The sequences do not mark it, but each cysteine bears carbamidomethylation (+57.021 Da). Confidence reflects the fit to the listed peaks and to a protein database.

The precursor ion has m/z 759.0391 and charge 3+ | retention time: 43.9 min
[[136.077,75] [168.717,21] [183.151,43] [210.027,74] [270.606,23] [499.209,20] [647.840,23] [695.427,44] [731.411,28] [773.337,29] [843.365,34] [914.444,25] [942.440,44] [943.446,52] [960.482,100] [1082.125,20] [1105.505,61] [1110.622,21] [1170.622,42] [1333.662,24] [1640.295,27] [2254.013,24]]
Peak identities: 731.411: y6, 960.482: y8 +ND, 1170.622: y10 +PI, 843.365: b8, 942.440: b9 +V, 1105.505: b10 +Y, 914.444: a9, 136.077: imm(Y), 943.446: b9 isotope
Proposed peptide: YEAGDHVAVYPINDTNLVER (90%)
Modified residues: none | Monoisotopic mass: 2274.0917 Da | Share of listed intensity explained: 54% | Cleavages seen: 5 of 19 | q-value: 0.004 | From protein: NADPH--cytochrome P450 reductase (LOC113507001, A0A7E5WXT0) | Organism: Trichoplusia ni | Neutral mass: 2274.095 Da | Stretches of unproven order: Y1-A8, P11-I12, N13-D14, T15-R20

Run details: Sample: Trichoplusia ni. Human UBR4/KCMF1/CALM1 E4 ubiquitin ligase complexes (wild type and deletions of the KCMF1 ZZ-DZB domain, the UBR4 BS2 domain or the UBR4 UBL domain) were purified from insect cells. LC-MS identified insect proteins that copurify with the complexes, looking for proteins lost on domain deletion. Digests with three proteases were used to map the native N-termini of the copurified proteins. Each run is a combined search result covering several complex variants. Conditions of this sample: strain: High Five cells; material: purified recombinant human UBR4/KCMF1/CALM1 complex with copurified insect proteins; extract: HisTrap affinity and size-exclusion purification. Enzyme used for proteolysis: trypsin. MS instrument: Orbitrap Exploris 480 | fragmentation: HCD.